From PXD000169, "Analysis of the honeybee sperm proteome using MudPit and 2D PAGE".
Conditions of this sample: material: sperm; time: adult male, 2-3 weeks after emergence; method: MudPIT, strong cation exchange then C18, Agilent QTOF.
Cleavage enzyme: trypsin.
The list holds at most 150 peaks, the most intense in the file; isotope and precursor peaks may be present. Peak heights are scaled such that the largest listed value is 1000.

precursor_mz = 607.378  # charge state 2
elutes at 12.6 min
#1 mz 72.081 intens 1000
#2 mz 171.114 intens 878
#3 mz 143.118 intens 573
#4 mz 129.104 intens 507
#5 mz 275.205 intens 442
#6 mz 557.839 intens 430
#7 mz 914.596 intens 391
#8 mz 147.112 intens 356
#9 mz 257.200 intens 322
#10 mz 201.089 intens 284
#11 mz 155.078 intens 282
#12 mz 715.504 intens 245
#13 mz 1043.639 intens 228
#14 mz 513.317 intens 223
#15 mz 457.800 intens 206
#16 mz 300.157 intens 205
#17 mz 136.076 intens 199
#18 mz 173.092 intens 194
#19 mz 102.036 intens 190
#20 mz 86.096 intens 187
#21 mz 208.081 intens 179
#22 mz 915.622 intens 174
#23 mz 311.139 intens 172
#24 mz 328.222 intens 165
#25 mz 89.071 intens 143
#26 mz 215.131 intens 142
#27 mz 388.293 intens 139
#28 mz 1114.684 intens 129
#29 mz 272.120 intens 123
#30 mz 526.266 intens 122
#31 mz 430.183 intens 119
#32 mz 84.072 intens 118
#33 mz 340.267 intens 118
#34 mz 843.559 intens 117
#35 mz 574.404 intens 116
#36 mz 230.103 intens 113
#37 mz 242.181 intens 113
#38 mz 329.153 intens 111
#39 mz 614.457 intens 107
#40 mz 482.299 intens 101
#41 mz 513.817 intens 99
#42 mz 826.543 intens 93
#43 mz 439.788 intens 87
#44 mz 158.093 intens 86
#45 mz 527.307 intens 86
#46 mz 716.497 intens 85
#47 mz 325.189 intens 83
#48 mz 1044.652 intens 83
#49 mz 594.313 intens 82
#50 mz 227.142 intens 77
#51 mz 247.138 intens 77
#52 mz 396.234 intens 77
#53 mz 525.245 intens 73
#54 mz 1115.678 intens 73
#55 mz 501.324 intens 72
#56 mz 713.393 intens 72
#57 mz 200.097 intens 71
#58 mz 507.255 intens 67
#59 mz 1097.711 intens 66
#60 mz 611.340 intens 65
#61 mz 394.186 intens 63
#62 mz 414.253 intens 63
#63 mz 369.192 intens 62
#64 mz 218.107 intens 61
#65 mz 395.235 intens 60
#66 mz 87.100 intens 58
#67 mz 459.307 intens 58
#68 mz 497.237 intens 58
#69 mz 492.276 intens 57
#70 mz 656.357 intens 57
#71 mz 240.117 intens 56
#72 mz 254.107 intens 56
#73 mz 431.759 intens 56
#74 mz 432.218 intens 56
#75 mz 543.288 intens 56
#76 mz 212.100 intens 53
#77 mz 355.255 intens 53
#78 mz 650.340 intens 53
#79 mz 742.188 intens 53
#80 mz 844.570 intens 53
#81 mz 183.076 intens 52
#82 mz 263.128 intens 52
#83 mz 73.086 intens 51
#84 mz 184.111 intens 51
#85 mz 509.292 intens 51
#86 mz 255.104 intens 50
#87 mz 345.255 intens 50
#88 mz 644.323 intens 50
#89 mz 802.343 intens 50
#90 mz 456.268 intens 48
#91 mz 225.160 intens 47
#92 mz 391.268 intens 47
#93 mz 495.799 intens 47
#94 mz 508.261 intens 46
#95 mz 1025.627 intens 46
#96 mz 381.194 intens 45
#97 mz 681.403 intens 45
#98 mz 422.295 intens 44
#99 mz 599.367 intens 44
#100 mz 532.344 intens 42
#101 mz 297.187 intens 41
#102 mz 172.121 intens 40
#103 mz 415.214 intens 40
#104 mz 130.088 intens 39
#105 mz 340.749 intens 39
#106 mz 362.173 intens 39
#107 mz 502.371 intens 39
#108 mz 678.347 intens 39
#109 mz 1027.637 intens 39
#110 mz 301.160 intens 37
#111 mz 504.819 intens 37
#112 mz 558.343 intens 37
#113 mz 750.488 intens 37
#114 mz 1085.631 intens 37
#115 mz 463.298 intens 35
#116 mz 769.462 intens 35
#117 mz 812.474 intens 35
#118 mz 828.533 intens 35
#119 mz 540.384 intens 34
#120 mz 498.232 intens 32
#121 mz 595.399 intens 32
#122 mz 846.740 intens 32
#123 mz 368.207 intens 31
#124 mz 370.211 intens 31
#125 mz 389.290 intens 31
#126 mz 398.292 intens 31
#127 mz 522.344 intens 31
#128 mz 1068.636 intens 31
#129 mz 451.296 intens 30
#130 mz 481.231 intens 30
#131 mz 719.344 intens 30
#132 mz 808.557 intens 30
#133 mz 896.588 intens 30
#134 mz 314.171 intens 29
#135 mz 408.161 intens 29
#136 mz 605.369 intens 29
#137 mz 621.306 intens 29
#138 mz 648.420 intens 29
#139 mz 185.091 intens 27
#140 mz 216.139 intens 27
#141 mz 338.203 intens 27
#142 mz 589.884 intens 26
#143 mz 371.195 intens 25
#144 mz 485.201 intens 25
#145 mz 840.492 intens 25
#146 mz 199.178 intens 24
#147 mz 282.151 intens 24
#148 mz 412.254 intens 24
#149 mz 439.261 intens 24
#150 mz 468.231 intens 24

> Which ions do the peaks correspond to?
y(1) 147.112
y(2) 275.205
y(3) 388.293
y(5) 614.457
y(6) 715.504
y(7) 843.559
y(7)^2 422.295
y(8) 914.596
y(8)^2 457.800
y(9) 1043.639
y(9)^2 522.344
y(10) 1114.684
y(10)^2 557.839
b(2) 171.114
b(3) 300.157
b(4) 371.195
b(7) 713.393
y(1)-H2O 129.104
y(1)-NH3 130.088
y(2)-H2O 257.200
y(7)-NH3 826.543
y(8)-H2O 896.588
y(9)-H2O 1025.627
y(9)-H2O^2 513.317
b(3)-H2O 282.151
b(5)-H2O 481.231
a(2) 143.118
internal-AE-CO 173.092
internal-AE-H2O 183.076
internal-AE 201.089
internal-LK 242.181
internal-AEA 272.120
internal-TLL 328.222
V immonium 72.081
L/I immonium 86.096
V immonium M+1 73.086
b(3) M+1 301.160
y(3) M+1 389.290
y(9)-H2O^2 M+1 513.817
y(10)^2 M+1 558.343
y(6) M+1 716.497
y(7) M+1 844.570
y(9) M+1 1044.652
y(10) M+1 1115.678

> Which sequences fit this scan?
1) VAEAQTLLLKK: 0.99

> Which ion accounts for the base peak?
For m/z 72.081, the assignment is V immonium: the immonium ion of valine.

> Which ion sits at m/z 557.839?
The ion observed at m/z 557.839 is y(10)^2. It represents the last 10 residues (AEAQTLLLKK), charge 2+.

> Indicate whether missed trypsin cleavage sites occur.
1 left uncut: after K10.